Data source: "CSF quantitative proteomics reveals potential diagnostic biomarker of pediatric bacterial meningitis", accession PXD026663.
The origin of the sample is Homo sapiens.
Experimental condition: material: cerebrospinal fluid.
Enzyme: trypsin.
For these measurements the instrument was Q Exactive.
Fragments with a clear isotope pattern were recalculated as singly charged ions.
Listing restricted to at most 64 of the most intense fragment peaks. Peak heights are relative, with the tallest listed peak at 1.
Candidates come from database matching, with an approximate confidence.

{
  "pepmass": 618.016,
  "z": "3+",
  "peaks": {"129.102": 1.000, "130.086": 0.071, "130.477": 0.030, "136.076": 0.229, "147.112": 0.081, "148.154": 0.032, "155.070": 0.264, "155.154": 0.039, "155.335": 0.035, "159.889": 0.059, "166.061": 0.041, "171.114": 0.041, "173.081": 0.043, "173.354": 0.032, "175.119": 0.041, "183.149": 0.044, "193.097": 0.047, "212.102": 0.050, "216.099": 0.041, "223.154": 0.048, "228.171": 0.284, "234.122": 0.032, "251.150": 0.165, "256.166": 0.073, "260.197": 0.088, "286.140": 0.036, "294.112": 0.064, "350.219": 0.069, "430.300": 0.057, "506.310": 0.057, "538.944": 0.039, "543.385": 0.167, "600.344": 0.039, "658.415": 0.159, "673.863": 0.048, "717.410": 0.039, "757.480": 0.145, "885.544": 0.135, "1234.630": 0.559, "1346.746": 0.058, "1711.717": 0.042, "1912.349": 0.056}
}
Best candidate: [Carbamidomethyl]-VVLHPNYSQVDIGLIK (70%)
Neutral mass: 1851.026 Da
Fragment assignments: 129.102 = a1 | 228.171 = a2 | 136.076 = immonium Y | 543.385 = y5 | 251.150 = internal LH | 658.415 = y6 | 757.480 = y7 | 885.544 = y8 | 260.197 = y2 | 147.112 = y1 | 256.166 = b2 | 130.086 = y1-NH3 | 350.219 = internal VLH | 1346.746 = y12 | 506.310 = b4 | 430.300 = y4 | 212.102 = internal PN | 673.863 = y12++ | 223.154 = internal LH-CO | 171.114 = internal IG | 216.099 = internal SQ | 717.410 = b6 | 286.140 = internal DIG